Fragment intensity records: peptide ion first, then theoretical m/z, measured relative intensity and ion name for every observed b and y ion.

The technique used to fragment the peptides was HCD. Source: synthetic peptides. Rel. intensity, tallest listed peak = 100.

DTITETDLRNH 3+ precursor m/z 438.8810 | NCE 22
156.0768 3 y1
217.0819 17 b2
270.1197 1 y2
270.1561 10 y4^2
330.1660 1 b3
378.1934 5 y6^2
426.2208 1 y3
431.2137 1 b4
442.7147 13 y7^2
493.2385 100 y8^2
539.3049 3 y4
549.7805 80 y9^2
560.2562 1 b5
600.3044 1 y10^2
654.3318 3 y5
755.3795 8 y6
884.4221 5 y7
985.4697 1 y8

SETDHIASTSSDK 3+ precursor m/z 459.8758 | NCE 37
147.1128 38 y1
217.0819 39 b2
218.6055 1 y4^2
262.1397 39 y2
269.1294 1 y5^2
285.6114 2 b5^2
342.1534 1 b6^2
348.1639 2 y7^2
349.1718 39 y3
433.1565 1 b4
436.2038 44 y4
473.2354 27 y9^2
530.7489 5 y10^2
537.2515 24 y5
570.2155 17 b5
581.2728 8 y11^2
624.2835 46 y6
645.7941 1 y12^2
683.2995 4 b6
695.3206 100 y7
754.3366 3 b7
808.4047 35 y8
841.3687 1 b8
945.4636 4 y9
1060.4906 1 y10

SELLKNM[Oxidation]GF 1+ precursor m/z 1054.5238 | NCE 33
217.0819 35 b2
330.1660 100 b3
370.1431 4 y3
443.2500 22 b4
484.1860 11 y4
571.3450 6 b5
612.2810 34 y5
685.3879 27 b6
725.3651 14 y6
832.4233 7 b7
838.4492 6 y7
889.4448 3 b8

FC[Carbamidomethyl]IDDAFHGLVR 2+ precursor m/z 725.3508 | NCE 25
175.1190 19 y1
274.1874 10 y2
308.1064 100 b2
387.2714 5 y3
400.2323 2 y7^2
421.1904 13 b3
444.2929 39 y4
457.7458 5 y8^2
515.2593 7 y9^2
536.2173 13 b4
571.8013 33 y10^2
581.3518 37 y5
651.2443 12 b5
651.8166 50 y11^2
722.2814 8 b6
728.4202 32 y6
799.4573 31 y7
869.3498 3 b7
914.4843 35 y8
1006.4088 15 b8
1029.5112 71 y9
1063.4302 3 b9
1142.5953 73 y10
1176.5143 5 b10
1275.5826 9 b11
1302.6260 3 y11

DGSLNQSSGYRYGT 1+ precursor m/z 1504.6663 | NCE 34
260.0877 24 b3
340.1503 19 y3
373.1718 20 b4
487.2147 40 b5
496.2514 32 y4
615.2733 77 b6
659.3148 36 y5
702.3053 28 b7
716.3362 65 y6
803.3682 58 y7
890.4003 61 y8
1018.4589 26 y9
1132.5018 24 y10
1165.5232 29 b11
1389.6393 100 y13

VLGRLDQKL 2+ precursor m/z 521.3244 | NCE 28
132.1019 15 y1
213.1598 26 b2
260.1969 27 y2
270.1812 2 b3
270.1868 2 b5^2
388.2554 23 y3
415.2481 6 y7^2
426.2823 4 b4
471.7902 21 y8^2
539.3664 5 b5
654.3933 100 b6
782.4519 61 b7
829.4890 42 y7
910.5469 10 b8
942.5731 11 y8

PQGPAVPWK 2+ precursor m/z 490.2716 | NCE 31
147.1128 39 y1
226.1186 54 b2
283.1401 18 b3
333.1921 13 y2
430.2449 100 y3
550.2984 31 b6
647.3511 6 b7
697.4032 12 y6
754.4246 77 y7
882.4832 16 y8